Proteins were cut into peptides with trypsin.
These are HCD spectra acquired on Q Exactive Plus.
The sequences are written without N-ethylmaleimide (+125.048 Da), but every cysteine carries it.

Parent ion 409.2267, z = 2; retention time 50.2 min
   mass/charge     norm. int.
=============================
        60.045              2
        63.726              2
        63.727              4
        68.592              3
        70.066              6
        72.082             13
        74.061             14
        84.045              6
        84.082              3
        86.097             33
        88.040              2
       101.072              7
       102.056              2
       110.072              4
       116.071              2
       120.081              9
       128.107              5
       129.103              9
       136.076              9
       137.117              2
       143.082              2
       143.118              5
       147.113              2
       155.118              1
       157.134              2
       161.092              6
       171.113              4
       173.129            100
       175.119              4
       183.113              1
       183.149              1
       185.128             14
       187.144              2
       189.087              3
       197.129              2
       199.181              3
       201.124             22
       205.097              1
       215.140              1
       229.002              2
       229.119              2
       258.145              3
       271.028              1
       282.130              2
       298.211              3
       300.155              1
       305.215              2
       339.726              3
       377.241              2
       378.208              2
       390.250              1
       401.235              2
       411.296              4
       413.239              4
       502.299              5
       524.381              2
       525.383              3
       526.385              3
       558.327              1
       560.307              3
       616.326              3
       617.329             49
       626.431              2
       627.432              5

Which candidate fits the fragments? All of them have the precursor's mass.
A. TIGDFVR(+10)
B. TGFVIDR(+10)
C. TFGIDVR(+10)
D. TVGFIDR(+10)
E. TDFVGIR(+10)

It's D: TVGFIDR(+10).

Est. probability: 98%
Identified fragments:
- 173.129: a2
- 617.329: y5
- 86.097: Imm-L/I
- 201.124: b2
- 185.128: y1
- 74.061: a1
- 72.082: Imm-V
- 120.081: Imm-F
- 413.239: y3
- 560.307: y4
- 258.145: b3
- 229.119: int. ID
- 88.040: Imm-D
- 183.113: b2-H2O
- 300.155: y2
- 205.097: int. GF